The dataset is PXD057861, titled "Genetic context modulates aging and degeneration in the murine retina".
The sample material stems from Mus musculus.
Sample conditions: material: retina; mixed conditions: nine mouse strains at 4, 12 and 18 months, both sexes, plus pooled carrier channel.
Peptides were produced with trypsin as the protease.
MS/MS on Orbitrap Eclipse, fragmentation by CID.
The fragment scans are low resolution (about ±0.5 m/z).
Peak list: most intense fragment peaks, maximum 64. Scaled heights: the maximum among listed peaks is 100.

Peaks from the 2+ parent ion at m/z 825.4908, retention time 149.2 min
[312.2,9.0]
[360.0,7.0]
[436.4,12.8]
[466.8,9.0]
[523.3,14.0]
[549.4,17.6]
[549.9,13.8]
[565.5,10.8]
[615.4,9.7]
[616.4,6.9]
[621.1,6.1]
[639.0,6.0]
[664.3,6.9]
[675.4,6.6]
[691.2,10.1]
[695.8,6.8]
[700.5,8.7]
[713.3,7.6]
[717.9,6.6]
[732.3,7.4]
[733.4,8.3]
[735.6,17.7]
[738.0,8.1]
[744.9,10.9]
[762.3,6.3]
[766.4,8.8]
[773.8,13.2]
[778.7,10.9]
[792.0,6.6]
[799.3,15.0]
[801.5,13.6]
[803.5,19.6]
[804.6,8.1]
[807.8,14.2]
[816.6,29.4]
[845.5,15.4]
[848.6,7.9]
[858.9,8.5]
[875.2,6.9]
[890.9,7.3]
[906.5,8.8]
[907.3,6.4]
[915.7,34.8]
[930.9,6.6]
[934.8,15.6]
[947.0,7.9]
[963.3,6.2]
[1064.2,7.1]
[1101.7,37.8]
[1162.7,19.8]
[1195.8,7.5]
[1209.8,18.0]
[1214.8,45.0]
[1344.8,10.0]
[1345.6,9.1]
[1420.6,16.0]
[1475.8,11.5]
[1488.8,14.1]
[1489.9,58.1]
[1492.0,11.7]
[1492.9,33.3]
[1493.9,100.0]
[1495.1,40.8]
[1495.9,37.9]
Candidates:
  (+304.21)-MLWNTIVSIIR: very strong, 99%
Mods: a TMTpro tag on the N-terminus | Calculated monoisotopic mass: 1648.9659 Da | Precursor mass error: +0.7 ppm | Share of listed intensity explained: 26% | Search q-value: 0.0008 | Organism: Mus musculus | Neutral mass: 1648.967 Da
What each peak is: 436.4 [b1], 549.4 [b2], 700.5 [y6], 735.6 [b3], 801.5 [y7], 816.6 [precursor-H2O 2+], 915.7 [y8], 1101.7 [y9], 1162.7 [b7], 1214.8 [y10], 1344.8 [b9-H2O], 1475.8 [b10]